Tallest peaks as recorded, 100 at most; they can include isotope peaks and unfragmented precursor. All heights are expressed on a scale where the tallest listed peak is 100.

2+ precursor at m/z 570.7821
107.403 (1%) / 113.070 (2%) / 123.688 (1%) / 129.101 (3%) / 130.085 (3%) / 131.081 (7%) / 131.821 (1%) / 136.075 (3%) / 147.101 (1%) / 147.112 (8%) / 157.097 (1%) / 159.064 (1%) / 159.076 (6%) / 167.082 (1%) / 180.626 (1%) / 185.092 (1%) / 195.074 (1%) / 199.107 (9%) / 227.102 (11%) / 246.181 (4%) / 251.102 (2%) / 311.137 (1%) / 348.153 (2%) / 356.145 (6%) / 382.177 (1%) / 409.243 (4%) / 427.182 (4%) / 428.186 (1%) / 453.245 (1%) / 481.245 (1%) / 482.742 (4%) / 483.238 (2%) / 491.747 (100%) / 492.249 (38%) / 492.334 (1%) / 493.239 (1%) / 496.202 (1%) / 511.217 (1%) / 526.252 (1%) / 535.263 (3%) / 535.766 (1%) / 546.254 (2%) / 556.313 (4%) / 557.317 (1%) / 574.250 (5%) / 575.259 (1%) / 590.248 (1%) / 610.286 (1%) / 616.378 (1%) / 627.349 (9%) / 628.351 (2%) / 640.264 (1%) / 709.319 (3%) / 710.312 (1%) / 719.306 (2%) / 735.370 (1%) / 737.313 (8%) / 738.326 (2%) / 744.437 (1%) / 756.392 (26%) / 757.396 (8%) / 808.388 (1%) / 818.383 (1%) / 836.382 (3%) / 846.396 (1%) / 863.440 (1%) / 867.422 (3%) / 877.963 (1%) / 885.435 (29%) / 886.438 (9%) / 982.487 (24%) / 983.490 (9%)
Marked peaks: y1 = 147.112; y2 = 246.181; y3 = 409.243; y4 = 556.313; y5 = 627.349; y6 = 756.392; y7 = 885.435; y8 = 982.487; y8²⁺ = 491.747; y9²⁺ = 535.263; b2 = 159.076; y1-H2O = 129.101; y1-NH3 = 130.085; y7-H2O = 867.422; y8-H2O²⁺ = 482.742; y9-H2O²⁺ = 526.252; b5-H2O = 496.202; a2 = 131.081; SP-CO internal = 157.097; SP-H2O internal = 167.082; SP internal = 185.092; PE-CO internal = 199.107; PE internal = 227.102; FY internal = 311.137; EAF internal = 348.153; PEE internal = 356.145; AFY internal = 382.177; PEEA internal = 427.182; AFYV internal = 481.245; EAFY internal = 511.217; PEEAF internal = 574.250; PEEAFY internal = 737.313; Y immonium = 136.075; PEEA internal iso1 = 428.186; y8²⁺ iso1 = 492.249; y9²⁺ iso1 = 535.766; y4 iso1 = 557.317; y5 iso1 = 628.351; y6 iso1 = 757.396; y7 iso1 = 886.438; y8 iso1 = 983.490
Call: ASPEEAFYVK - 0.99
Modifications: none
Calculated mass: 1139.5499 Da
Mass error: -0.2 ppm
Taxon: Ferrimicrobium acidiphilum
Observed mass: 1139.550 Da
Termini: one end was not made by the enzyme

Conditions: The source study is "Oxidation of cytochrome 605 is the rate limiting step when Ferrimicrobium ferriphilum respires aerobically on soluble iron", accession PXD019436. Species of origin: Ferrimicrobium acidiphilum DSM 19497. Experimental condition: strain: DSM 19497; material: cells. Digestion was done with trypsin. The peptide ions were fragmented by HCD; the mass spectrometer was Orbitrap Fusion.